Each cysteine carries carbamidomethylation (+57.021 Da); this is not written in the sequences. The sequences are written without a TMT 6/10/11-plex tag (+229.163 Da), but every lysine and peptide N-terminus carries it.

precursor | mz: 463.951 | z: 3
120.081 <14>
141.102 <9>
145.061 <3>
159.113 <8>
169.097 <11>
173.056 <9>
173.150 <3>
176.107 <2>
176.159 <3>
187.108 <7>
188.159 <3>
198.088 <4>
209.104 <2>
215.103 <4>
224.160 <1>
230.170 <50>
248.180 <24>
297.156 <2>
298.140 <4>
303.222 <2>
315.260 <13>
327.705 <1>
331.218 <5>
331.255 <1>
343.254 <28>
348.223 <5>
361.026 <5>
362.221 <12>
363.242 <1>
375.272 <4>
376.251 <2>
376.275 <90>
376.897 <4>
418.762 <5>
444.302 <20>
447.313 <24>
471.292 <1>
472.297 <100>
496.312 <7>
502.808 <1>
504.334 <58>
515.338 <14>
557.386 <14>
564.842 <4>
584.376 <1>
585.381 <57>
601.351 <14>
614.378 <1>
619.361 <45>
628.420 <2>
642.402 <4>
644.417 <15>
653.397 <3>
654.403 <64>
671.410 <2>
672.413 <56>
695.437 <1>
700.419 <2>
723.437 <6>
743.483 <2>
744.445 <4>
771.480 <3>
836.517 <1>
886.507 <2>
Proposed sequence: LELSVDGAK 0.99
Mods: only the fixed ones; Explained intensity: 81%; Cleavages seen: 8 of 8; Neutral mass: 1388.831 Da; Residues the ladder does not order: none
Assignments:
* 145.061 = internal DG-CO
* 159.113 = internal SV-CO
* 169.097 = internal SV-H2O
* 173.056 = internal DG
* 187.108 = internal SV
* 215.103 = internal VD
* 224.160 = y2^2+
* 230.170 = tag ion
* 315.260 = a1
* 343.254 = b1
* 376.275 = y1
* 444.302 = a2
* 447.313 = y2
* 472.297 = b2
* 504.334 = y3
* 557.386 = a3
* 585.381 = b3
* 601.351 = y4-H2O
* 619.361 = y4
* 644.417 = a4
* 654.403 = b4-H2O
* 672.413 = b4
* 700.419 = y5-H2O
* 743.483 = a5
* 771.480 = b5
* 886.507 = b6

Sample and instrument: The sample was obtained from Homo sapiens. Conditions of this sample: material: lung tissue; clinical group: never-smoker lung adenocarcinoma without EGFR or ALK alteration; extract: tryptic peptides, high-pH reversed-phase fraction, global proteome; fraction: 20. Peptides were produced with trypsin as the protease. For these measurements the instrument was Q Exactive and fragmentation was done by HCD.